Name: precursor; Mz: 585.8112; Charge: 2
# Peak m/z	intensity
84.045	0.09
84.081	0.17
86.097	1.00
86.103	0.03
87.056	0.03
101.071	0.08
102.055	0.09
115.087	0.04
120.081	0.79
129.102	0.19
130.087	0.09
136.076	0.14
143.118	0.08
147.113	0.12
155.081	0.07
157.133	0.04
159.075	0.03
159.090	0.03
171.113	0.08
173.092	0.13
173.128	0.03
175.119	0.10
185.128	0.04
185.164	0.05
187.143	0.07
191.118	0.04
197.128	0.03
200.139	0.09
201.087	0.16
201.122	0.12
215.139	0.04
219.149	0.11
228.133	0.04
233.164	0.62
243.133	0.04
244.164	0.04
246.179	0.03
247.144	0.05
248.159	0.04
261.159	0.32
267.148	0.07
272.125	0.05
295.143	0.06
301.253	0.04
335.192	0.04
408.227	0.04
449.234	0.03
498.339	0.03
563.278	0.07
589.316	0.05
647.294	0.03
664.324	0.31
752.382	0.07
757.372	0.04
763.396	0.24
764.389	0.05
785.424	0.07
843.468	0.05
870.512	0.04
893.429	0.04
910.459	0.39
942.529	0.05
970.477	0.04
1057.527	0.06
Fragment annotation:
147.113 y1
248.159 y2
335.192 y3
449.234 y4
563.278 y5
664.324 y6
763.396 y7
910.459 y8
1057.527 y9
261.159 b2
408.227 b3
129.102 y1-H2O
130.087 y1-NH3
647.294 y6-NH3
893.429 y8-NH3
233.164 a2
173.128 internal VT-CO
201.122 internal VT
219.149 internal FV-CO
247.144 internal FV
267.148 internal FF-CO
295.143 internal FF
84.081 K-NH3 immonium
86.097 L/I immonium
87.056 N immonium
120.081 F immonium
Interpretation: IFFVTNNSTK (prob. 0.99)
Mods: none | Source protein: Phosphoglycolate phosphatase (PANT1444_LOCUS13062, A0A7S0EXH5) | Protein positions: 121-130 | Measured neutral mass: 1169.608 Da | Order taken from the database: none

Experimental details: Recorded for this sample: method: Q Exactive HF. Proteolytic enzyme: trypsin. The fragments were produced by HCD.